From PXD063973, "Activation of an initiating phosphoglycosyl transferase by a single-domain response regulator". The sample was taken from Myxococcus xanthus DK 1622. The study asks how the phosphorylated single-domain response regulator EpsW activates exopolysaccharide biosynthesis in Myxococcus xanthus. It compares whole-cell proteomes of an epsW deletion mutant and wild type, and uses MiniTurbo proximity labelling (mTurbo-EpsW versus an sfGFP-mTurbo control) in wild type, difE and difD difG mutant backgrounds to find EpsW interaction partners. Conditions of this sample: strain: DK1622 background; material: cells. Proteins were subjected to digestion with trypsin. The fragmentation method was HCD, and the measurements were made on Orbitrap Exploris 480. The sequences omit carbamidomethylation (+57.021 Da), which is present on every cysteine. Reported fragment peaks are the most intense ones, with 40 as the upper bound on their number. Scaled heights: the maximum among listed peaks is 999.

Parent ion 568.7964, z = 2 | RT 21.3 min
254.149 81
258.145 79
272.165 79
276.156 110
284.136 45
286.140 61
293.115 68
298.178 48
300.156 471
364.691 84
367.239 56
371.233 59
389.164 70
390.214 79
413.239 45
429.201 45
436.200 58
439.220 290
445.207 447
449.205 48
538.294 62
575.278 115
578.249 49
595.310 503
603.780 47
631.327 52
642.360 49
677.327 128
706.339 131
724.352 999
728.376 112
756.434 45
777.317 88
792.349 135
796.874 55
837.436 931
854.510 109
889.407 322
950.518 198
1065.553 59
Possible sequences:
* ADIIEGVYEK: almost certain
PTMs: none
Formula: C51H81N11O18
Theoretical neutral mass: 1135.5761 Da
Mass error: +1.9 ppm
Explained intensity: 61%
Bond coverage: 7 of 9
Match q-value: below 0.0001
From protein: Integration host factor subunit alpha (ihfA, Q1D6D8)
Taxon: Myxococcus xanthus
Measured neutral mass: 1135.578 Da
Order taken from the database: G6-V7, E9-K10
Ion assignments: 258.145 [y2-H2O], 276.156 [y2], 286.140 [EGV internal], 293.115 [YE internal], 300.156 [b3], 413.239 [b4], 439.220 [y3], 449.205 [EGVY internal], 595.310 [y5], 706.339 [y6-H2O], 724.352 [y6], 837.436 [y7], 950.518 [y8], 1065.553 [y9]